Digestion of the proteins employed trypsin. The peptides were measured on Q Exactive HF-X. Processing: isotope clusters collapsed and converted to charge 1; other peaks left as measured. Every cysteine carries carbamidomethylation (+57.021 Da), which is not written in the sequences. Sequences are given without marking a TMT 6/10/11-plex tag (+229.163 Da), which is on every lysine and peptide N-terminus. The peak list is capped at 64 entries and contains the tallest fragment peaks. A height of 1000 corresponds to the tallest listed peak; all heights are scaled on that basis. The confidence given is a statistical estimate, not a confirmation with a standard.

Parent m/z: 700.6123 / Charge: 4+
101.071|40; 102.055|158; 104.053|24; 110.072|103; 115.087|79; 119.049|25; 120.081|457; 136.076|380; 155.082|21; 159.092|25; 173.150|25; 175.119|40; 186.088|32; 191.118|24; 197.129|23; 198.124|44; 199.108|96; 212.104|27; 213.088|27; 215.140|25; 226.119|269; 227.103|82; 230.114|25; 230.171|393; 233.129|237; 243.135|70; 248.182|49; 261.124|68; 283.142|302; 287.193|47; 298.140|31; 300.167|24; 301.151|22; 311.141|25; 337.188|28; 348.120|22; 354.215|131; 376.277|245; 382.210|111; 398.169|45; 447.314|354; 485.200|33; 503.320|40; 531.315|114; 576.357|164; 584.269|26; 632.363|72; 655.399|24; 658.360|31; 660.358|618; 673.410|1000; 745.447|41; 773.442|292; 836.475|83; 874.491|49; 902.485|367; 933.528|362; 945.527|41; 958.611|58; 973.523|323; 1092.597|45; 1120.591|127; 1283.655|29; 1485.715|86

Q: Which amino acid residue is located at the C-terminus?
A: Lysine, written K.

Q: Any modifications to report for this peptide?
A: No, none.

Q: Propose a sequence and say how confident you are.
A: GPFELEAFYSDPQGVPYPEAK (0.99)

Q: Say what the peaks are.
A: 101.071 (immonium Q), 102.055 (immonium E), 120.081 (immonium F), 136.076 (immonium Y), 186.088 (int QG), 197.129 (int VP), 198.124 (int PQ-CO), 199.108 (int PE-CO), 213.088 (int DP), 215.140 (int EL-CO), 226.119 (int PQ), 227.103 (int PE), 230.171 (cleaved tag), 233.129 (int PY-CO), 243.135 (int EL), 261.124 (int PY), 283.142 (int PQG), 287.193 (b1), 298.140 (int PEA), 311.141 (int FY), 376.277 (y1), 382.210 (int PQGV), 398.169 (int DPQG), 447.314 (y2), 503.320 (a3), 531.315 (b3), 576.357 (y3), 632.363 (a4), 655.399 (y4-H2O), 660.358 (b4), 673.410 (y4), 745.447 (a5), 773.442 (b5), 836.475 (y5), 874.491 (a6), 902.485 (b6), 933.528 (y6), 945.527 (a7), 973.523 (b7), 1092.597 (a8), 1120.591 (b8), 1283.655 (b9), 1485.715 (b11)

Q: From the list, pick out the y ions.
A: y1, y2, y3, y4, y5 and y6.